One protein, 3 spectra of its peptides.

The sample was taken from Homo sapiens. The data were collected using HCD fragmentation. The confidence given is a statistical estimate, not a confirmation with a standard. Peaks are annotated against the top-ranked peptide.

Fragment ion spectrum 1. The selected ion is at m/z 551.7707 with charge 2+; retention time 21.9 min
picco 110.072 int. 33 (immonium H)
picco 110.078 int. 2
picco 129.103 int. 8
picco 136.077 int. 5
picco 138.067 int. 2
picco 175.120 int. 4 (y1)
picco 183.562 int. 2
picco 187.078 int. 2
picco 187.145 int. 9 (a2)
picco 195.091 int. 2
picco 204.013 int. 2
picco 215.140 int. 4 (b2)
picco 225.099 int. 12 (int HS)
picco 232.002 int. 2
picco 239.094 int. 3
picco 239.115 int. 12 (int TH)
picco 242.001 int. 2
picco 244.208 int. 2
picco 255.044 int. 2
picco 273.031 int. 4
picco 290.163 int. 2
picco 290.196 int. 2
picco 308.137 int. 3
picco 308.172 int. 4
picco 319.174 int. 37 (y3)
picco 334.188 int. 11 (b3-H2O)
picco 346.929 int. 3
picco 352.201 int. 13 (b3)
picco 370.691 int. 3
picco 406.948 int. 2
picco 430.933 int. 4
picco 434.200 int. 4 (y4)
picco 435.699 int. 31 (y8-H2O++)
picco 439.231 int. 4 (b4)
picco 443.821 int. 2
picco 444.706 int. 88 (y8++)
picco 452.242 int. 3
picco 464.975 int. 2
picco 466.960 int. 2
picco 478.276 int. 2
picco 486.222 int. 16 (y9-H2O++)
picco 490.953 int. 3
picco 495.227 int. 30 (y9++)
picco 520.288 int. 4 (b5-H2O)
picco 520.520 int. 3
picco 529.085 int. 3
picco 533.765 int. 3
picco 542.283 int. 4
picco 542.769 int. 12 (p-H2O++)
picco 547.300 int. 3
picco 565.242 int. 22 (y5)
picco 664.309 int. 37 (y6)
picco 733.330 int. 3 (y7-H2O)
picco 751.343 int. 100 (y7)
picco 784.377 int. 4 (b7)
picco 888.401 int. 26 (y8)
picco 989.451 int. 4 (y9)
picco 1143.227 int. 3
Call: ITHSVMDSGR
Probability correct: 99%

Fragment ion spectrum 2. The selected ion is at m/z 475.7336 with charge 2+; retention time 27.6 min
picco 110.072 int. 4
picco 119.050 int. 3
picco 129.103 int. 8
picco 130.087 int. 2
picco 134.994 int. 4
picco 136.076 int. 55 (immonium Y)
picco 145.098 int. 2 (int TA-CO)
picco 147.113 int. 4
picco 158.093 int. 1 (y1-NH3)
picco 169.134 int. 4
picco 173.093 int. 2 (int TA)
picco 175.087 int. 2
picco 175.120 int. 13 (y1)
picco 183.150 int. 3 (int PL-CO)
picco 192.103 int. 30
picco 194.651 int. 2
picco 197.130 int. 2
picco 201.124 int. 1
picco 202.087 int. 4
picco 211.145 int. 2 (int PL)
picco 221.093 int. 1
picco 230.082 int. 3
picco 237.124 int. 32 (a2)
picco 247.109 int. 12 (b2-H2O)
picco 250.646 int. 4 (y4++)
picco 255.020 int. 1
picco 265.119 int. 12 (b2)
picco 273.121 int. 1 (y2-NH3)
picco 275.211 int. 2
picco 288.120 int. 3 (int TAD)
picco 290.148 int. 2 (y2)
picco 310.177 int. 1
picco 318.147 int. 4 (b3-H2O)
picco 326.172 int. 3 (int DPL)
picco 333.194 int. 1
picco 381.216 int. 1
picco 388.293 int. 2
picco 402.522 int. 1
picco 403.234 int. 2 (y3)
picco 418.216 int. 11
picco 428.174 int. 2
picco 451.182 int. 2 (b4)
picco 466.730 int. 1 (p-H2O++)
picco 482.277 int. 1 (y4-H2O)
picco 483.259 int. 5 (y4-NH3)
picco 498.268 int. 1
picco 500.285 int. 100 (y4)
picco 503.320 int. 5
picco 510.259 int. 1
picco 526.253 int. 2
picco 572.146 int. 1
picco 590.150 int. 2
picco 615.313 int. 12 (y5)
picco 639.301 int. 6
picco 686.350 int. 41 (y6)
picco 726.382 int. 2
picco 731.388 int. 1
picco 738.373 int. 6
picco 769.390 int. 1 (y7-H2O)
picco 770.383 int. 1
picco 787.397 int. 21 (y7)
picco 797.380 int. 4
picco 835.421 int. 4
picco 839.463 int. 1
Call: YTADPLDR
Probability correct: 99%

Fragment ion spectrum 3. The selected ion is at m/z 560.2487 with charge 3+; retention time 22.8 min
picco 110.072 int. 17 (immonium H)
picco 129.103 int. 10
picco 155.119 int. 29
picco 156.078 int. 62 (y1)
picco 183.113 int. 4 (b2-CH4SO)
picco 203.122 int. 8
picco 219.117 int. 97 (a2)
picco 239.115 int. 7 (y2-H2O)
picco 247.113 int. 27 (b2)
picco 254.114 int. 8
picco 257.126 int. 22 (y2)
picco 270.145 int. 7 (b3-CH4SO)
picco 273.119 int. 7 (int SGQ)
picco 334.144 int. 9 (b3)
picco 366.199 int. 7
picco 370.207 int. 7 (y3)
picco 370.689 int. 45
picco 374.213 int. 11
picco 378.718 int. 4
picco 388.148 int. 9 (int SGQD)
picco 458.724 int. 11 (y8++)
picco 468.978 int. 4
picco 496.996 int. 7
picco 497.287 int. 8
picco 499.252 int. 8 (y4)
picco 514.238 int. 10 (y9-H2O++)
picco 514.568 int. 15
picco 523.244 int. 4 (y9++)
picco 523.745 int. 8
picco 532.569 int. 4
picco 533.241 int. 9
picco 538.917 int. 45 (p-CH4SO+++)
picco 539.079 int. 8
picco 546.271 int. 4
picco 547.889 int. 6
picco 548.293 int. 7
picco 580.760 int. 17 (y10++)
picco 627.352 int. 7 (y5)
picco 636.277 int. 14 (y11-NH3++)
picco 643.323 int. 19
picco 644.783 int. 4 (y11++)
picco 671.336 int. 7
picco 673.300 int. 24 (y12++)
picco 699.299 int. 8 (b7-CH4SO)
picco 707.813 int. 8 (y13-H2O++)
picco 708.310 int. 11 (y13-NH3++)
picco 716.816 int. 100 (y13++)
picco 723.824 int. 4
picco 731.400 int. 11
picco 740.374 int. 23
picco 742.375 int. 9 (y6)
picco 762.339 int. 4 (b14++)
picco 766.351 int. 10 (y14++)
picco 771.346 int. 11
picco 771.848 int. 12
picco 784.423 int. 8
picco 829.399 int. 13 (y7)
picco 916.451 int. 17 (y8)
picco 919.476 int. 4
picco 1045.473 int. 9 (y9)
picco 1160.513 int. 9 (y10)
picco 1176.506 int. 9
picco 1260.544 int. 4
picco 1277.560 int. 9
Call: M(+15.99)VSGQDESSDKEITH
Probability correct: 99%

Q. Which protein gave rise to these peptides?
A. Protein DDI1 homolog 1 (DDI1, Q8WTU0).

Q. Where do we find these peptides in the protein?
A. YTADPLDR (201-208), MVSGQDESSDKEITH (372-386), ITHSVMDSGR (384-393).

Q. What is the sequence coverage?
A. The covered part amounts to 30 of 396 residues (8%).